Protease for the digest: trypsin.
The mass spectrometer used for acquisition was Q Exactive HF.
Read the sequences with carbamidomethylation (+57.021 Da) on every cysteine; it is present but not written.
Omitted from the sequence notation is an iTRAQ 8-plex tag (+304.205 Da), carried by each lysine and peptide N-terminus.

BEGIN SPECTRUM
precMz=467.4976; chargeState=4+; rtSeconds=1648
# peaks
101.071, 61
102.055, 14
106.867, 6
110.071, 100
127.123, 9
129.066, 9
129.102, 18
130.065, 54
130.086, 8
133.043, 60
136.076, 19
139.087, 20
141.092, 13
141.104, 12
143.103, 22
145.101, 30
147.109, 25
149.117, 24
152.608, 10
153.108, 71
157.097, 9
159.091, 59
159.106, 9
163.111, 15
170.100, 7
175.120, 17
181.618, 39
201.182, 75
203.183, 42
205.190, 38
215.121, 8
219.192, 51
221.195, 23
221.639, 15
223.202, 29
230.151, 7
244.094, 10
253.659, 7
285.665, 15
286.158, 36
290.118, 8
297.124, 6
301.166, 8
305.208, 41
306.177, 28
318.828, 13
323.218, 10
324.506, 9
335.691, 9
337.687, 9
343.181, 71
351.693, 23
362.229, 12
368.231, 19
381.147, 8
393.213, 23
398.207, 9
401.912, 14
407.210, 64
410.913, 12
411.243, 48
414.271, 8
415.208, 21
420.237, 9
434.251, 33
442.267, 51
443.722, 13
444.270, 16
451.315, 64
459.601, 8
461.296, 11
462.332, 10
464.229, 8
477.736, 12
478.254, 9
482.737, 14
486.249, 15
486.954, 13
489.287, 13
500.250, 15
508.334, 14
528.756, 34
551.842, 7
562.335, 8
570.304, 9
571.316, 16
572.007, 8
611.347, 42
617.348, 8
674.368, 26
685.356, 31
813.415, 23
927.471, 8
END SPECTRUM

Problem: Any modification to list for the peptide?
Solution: No reportable modification.

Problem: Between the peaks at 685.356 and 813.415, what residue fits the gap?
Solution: The gap equals 128.059 and corresponds to glutamine (Q), which has a residue mass of 128.059.

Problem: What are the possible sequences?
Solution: HQDQWGTVCK
ID confidence: very strong, 99%

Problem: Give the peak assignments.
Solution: 110.071 imm. H; 343.181 b3^2; 451.315 y1; 407.210 b4^2; 101.071 imm. Q; 133.043 imm. C(cam); 159.091 imm. W; 442.267 b1; 611.347 y2; 528.756 b6^2; 685.356 b3; 306.177 y2^2; 813.415 b4; 221.639 b1^2; 285.665 b2^2; 500.250 b5^2; 398.207 b4-H2O^2; 414.271 a1